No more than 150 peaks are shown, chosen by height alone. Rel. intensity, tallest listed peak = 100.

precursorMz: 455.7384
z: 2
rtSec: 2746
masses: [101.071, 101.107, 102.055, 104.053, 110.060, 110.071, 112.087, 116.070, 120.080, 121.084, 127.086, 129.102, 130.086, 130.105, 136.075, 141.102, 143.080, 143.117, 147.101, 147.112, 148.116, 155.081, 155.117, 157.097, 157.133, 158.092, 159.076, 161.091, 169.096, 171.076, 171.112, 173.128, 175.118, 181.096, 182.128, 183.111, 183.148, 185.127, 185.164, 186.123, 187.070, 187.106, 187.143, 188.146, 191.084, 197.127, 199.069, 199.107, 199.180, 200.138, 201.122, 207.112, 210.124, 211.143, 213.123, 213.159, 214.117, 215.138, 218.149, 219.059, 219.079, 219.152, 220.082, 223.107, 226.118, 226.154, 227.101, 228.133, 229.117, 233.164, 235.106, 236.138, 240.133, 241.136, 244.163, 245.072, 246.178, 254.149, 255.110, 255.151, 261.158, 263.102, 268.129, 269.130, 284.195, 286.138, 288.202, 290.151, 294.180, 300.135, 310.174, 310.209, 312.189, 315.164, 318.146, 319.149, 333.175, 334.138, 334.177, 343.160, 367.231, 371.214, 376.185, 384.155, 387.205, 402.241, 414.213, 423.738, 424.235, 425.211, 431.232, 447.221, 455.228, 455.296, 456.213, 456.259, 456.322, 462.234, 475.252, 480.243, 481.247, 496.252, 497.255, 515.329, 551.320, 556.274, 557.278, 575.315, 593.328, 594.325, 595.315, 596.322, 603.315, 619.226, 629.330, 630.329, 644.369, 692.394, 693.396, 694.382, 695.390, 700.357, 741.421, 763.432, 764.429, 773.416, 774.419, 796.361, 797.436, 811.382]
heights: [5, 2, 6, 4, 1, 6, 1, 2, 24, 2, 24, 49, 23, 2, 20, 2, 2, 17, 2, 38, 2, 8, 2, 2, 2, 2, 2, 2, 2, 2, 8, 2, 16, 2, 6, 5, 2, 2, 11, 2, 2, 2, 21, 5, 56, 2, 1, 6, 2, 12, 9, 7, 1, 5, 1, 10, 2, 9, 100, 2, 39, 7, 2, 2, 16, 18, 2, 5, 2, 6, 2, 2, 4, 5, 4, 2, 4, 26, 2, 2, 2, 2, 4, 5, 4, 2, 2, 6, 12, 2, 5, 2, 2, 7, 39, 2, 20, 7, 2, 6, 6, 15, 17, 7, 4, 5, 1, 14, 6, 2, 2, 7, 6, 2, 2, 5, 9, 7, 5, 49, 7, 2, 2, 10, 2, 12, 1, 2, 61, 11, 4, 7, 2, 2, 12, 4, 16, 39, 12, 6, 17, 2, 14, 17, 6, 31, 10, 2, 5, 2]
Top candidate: M[Oxidation]AVIFDAK
Est. probability: 99%
Modifications: oxidation on M1
Elemental formula: C41H67N9O12S
Error: -0.8 ppm
Matched intensity: 62%
Bond coverage: 7 of 7
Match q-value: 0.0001
Peaks accounted for: immonium K = 101.107, immonium M = 104.053, immonium F = 120.080, immonium F M+1 = 121.084, y1-H2O = 129.102, y1-NH3 = 130.086, y1-H2O M+1 = 130.105, AV-CO internal = 143.117, y1 = 147.112, y1 M+1 = 148.116, b2-CH4SO = 155.081, DA-CO internal = 159.076, AV internal = 171.112, VI-CO internal = 185.164, DA internal = 187.070, a2 = 191.084, y2-H2O = 200.138, y2-NH3 = 201.122, VI internal = 213.159, y2 = 218.149, b2 = 219.079, y2 M+1 = 219.152, b2 M+1 = 220.082, IF-CO internal = 233.164, FD-CO internal = 235.106, b3-CH4SO = 254.149, b3-CH4SO M+1 = 255.151, IF internal = 261.158, FD internal = 263.102, AVI internal = 284.195, a3 = 290.151, b3-H2O = 300.135, y3-H2O = 315.164, b3 = 318.146, b3 M+1 = 319.149, y3 = 333.175, FDA internal = 334.138, y3 M+1 = 334.177, b4-CH4SO = 367.231, IFD internal = 376.185, p-CH4SO 2+ = 423.738, p-CH4SO 2+ M+1 = 424.235, b4 = 431.232, p-NH3 2+ = 447.221, y4-H2O = 462.234, VIFD internal = 475.252, y4 = 480.243, y4 M+1 = 481.247, y5-H2O = 575.315, y5 = 593.328, b6-CH4SO = 629.330, b6-CH4SO M+1 = 630.329, y6 = 692.394, y6 M+1 = 693.396, y7 = 763.432, y7 M+1 = 764.429

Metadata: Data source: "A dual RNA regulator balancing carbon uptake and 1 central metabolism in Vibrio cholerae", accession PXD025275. The origin of the sample is Vibrio cholerae O1 biovar El Tor str. N16961. Conditions of this sample: material: cell lysate immunoprecipitate; genotype: wild type with SPA-tagged vcdP over-expression plasmid; treatment: anti-FLAG pull-down; medium: LB; time: mid-log phase. Proteins were proteolysed with trypsin. The fragmentation method was HCD, and the measurements were made on Q Exactive Plus.